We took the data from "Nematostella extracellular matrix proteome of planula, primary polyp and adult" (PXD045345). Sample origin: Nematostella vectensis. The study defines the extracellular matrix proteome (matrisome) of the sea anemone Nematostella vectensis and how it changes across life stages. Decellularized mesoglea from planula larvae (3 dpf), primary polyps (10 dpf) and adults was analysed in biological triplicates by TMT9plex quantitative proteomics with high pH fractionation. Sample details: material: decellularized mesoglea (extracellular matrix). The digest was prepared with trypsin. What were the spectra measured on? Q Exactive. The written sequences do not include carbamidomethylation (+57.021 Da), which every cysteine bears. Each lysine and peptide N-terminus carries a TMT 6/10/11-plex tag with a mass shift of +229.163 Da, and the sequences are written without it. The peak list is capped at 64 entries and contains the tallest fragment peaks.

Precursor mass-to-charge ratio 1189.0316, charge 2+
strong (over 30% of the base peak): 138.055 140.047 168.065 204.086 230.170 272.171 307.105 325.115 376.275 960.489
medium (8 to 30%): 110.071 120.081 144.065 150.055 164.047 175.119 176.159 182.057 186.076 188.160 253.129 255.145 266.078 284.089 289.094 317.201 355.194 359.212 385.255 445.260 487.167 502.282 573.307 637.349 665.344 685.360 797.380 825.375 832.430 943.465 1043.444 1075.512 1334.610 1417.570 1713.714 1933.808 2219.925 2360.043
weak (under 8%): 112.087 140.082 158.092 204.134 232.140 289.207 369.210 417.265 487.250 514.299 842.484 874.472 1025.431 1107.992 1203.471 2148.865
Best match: SQGYCW(diox)CVDQFGNEIPR
ID confidence: 90%
Modified residues: dioxidation on W6 | Explained intensity: 45% | Backbone bonds with an ion: 15 of 16 | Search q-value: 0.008 | Source protein: Thyroglobulin type-1 domain-containing protein (NEMVEDRAFT_v1g107566, A7S7C0) | Taxon: Nematostella vectensis | Order not fixed by the main ion series: G12-N13
Peak labels: 175.119 -> y1 +R; 272.171 -> y2 +P; 385.255 -> y3 +I; 514.299 -> y4 +E; 685.360 -> y6 +GN; 832.430 -> y7 +F; 960.489 -> y8 +Q; 1075.512 -> y9 +D; 1334.610 -> y11 +CV; 317.201 -> b1 +S; 445.260 -> b2 +Q; 502.282 -> b3 +G; 665.344 -> b4 +Y; 825.375 -> b5 +C; 1043.444 -> b6 +W(diox); 1203.471 -> b7 +C; 1417.570 -> b9 +VD; 158.092 -> y1-NH3; 255.145 -> y2-NH3; 943.465 -> y8-NH3; 1025.431 -> b6-H2O; 289.207 -> a1; 417.265 -> a2; 637.349 -> a4; 797.380 -> a5; 112.087 -> imm. R-NH3; 120.081 -> imm. F; 230.170 -> intact tag